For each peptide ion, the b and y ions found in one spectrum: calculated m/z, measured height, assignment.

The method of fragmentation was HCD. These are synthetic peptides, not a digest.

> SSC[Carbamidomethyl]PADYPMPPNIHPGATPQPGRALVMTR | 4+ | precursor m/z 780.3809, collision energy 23
    MZ: 175.119 intensity: 2 ann: y1
    MZ: 335.102 intensity: 5 ann: b3
    MZ: 432.155 intensity: 1 ann: b4
    MZ: 503.192 intensity: 3 ann: b5
    MZ: 517.952 intensity: 1 ann: y15+++
    MZ: 563.639 intensity: 1 ann: y16+++
    MZ: 618.219 intensity: 3 ann: b6
    MZ: 671.699 intensity: 1 ann: y19+++
    MZ: 704.049 intensity: 100 ann: y20+++
    MZ: 727.898 intensity: 1 ann: y14++
    MZ: 747.730 intensity: 6 ann: y21+++
    MZ: 776.425 intensity: 17 ann: y15++
    MZ: 780.081 intensity: 83 ann: y22+++
    MZ: 781.282 intensity: 7 ann: b7
    MZ: 834.435 intensity: 26 ann: y23+++
    MZ: 844.954 intensity: 5 ann: y16++
    MZ: 872.777 intensity: 7 ann: y24+++
    MZ: 896.456 intensity: 5 ann: y25+++
    MZ: 928.807 intensity: 31 ann: y26+++
    MZ: 1007.044 intensity: 4 ann: y19++
    MZ: 1009.375 intensity: 1 ann: b9
    MZ: 1055.571 intensity: 15 ann: y20++
    MZ: 1121.091 intensity: 2 ann: y21++
    MZ: 1169.617 intensity: 6 ann: y22++

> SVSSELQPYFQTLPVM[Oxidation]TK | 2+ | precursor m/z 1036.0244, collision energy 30
    MZ: 147.113 intensity: 6 ann: y1
    MZ: 187.108 intensity: 11 ann: b2
    MZ: 248.160 intensity: 4 ann: y2
    MZ: 274.140 intensity: 5 ann: b3
    MZ: 361.172 intensity: 3 ann: b4
    MZ: 395.196 intensity: 15 ann: y3
    MZ: 490.214 intensity: 17 ann: b5
    MZ: 591.317 intensity: 100 ann: y5
    MZ: 603.298 intensity: 9 ann: b6
    MZ: 670.850 intensity: 5 ann: y11++
    MZ: 704.401 intensity: 14 ann: y6
    MZ: 731.357 intensity: 7 ann: b7
    MZ: 805.449 intensity: 11 ann: y7
    MZ: 1080.576 intensity: 10 ann: y9
    MZ: 1243.639 intensity: 4 ann: y10
    MZ: 1340.692 intensity: 71 ann: y11
    MZ: 1468.750 intensity: 7 ann: y12

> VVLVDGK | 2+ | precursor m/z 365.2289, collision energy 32
    MZ: 147.113 intensity: 15 ann: y1
    MZ: 199.144 intensity: 30 ann: b2
    MZ: 204.134 intensity: 85 ann: y2
    MZ: 312.228 intensity: 2 ann: b3
    MZ: 319.161 intensity: 100 ann: y3
    MZ: 418.230 intensity: 37 ann: y4
    MZ: 531.314 intensity: 71 ann: y5
    MZ: 630.382 intensity: 19 ann: y6